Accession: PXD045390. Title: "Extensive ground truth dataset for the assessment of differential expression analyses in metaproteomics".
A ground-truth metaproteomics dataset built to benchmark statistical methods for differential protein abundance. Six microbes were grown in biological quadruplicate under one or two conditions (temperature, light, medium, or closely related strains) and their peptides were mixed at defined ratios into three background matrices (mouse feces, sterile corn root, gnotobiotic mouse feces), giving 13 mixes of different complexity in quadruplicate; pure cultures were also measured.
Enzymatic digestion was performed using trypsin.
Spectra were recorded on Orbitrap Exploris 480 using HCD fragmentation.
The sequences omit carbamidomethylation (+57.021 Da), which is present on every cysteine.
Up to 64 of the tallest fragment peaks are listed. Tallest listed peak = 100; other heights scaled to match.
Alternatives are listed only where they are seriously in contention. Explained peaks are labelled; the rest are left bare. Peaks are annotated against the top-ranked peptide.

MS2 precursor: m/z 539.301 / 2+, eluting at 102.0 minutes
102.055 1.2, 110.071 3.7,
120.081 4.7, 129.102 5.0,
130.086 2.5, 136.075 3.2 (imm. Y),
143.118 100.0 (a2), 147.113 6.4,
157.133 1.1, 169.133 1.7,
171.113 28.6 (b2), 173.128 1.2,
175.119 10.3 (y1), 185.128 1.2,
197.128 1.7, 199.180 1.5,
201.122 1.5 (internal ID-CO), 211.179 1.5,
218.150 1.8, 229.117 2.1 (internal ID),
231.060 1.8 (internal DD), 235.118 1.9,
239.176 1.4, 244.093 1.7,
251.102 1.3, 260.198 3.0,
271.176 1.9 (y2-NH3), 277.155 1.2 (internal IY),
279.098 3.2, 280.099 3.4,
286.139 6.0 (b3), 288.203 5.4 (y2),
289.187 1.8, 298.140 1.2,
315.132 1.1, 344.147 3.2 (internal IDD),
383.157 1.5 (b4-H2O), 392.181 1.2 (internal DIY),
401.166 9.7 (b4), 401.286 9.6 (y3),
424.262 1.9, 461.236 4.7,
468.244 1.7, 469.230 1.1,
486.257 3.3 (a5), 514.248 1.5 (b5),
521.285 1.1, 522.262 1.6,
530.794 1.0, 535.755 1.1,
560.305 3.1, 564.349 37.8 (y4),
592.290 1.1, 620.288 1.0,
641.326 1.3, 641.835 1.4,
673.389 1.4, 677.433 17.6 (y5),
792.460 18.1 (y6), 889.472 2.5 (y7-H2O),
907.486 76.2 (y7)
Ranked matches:
#1 GIDDIYLLR | 99%
Modified residues: none | Formula: C49H80N12O15 | Calculated mass: 1076.5866 Da | Intensity explained: 81% | Backbone bonds with an ion: 7 of 8 | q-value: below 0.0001 | Observed mass: 1076.587 Da | Order taken from the database: G1-I2
Another precursor seems to contribute: GIPHMPNPSHIVPVLVGDAAK (4+, m/z 538.04): y1 at 147.113 | y2 at 218.150 | y3 at 289.187 | y5 at 461.236 | y6 at 560.305 | y7 at 673.389